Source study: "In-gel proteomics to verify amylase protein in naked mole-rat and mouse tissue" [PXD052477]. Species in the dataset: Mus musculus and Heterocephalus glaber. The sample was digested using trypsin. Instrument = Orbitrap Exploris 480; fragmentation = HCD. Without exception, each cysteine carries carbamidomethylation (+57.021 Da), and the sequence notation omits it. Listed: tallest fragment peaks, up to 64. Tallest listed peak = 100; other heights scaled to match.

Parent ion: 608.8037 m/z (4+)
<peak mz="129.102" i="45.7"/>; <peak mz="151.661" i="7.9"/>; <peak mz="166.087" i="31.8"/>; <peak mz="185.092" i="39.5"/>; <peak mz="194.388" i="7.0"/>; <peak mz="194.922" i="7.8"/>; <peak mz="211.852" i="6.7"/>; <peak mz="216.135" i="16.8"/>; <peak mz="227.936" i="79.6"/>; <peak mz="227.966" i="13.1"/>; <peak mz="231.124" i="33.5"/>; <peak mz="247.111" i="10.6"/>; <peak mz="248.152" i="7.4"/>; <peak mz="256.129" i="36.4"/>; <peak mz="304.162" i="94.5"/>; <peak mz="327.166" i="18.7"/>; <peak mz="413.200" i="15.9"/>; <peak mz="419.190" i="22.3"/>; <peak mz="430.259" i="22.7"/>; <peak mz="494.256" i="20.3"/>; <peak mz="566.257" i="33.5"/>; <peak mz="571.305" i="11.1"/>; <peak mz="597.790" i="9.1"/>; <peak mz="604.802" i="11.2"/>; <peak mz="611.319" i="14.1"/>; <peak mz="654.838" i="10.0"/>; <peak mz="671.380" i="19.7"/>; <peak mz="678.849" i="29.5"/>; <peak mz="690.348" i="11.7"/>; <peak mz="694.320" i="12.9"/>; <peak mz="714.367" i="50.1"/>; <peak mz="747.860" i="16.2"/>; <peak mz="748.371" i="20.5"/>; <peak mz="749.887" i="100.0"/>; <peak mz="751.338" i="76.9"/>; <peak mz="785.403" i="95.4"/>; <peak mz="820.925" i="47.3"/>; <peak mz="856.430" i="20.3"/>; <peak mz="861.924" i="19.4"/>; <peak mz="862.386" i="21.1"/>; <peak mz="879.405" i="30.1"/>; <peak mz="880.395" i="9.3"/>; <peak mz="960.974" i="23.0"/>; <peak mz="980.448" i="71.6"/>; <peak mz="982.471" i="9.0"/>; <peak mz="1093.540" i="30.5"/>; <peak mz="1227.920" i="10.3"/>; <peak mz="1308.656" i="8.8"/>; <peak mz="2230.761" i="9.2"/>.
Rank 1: VM[Oxidation]KHPTDLDASKITQGQFDER
How sure: very high, 99%
Mods: oxidation on M2; Calculated monoisotopic mass: 2431.1802 Da; Mass error: +2.3 ppm; Backbone bonds with an ion: 16 of 20; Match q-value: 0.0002; Source protein: Creatine kinase S-type, mitochondrial (Ckmt2, A0AAX6SPK7); Residues: 169-189; Precursor neutral mass: 2431.186 Da; Stretches of unproven order: V1-M2, K3-H4, P5-T6, E20-R21
Assignments:
- 304.162: y2
- 419.190: y3
- 566.257: y4
- 694.320: y5
- 751.338: y6
- 879.405: y7
- 980.448: y8
- 1093.540: y9
- 611.319: y10^2+
- 1308.656: y11
- 654.838: y11^2+
- 690.348: y12^2+
- 747.860: y13^2+
- 861.924: y15^2+
- 960.974: y17^2+
- 247.111: b2
- 413.200: b7^2+
- 862.386: y7-17
- 494.256: b4-18